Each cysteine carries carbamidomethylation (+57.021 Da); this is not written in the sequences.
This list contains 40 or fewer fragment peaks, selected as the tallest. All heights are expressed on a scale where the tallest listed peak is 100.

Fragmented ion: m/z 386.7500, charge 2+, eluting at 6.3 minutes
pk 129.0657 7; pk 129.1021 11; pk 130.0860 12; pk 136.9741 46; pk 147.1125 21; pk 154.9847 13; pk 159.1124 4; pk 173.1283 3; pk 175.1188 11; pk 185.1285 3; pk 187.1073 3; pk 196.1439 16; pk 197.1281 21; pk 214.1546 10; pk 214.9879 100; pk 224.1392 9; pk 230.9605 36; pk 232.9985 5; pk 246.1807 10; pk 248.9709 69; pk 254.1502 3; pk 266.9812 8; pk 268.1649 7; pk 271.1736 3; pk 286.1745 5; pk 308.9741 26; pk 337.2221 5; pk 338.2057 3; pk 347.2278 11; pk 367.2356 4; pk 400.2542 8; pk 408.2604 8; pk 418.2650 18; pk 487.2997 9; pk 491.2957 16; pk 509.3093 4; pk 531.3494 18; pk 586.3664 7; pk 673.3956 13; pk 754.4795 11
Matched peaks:
147.1125 y1
418.2650 y4
531.3494 y5
130.0860 y1-17
347.2278 y3
129.1021 y1-18
246.1807 y2
214.1546 a2
224.1392 b2-18
400.2542 y4-18
408.2604 b4-18
268.1649 internal LAT-18
337.2221 b3-18
286.1745 internal LAT
509.3093 b5-18
338.2057 b3-17
Ranked matches: {"QILATVK": 0.50, "QIIATVK": 0.50}
The I/L forms fit the peaks equally well.
Neutral mass: 771.485 Da

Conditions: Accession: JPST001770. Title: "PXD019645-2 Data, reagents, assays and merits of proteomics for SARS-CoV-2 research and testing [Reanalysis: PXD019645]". The peptides result from digestion with trypsin. For these measurements the instrument was Orbitrap Fusion Lumos.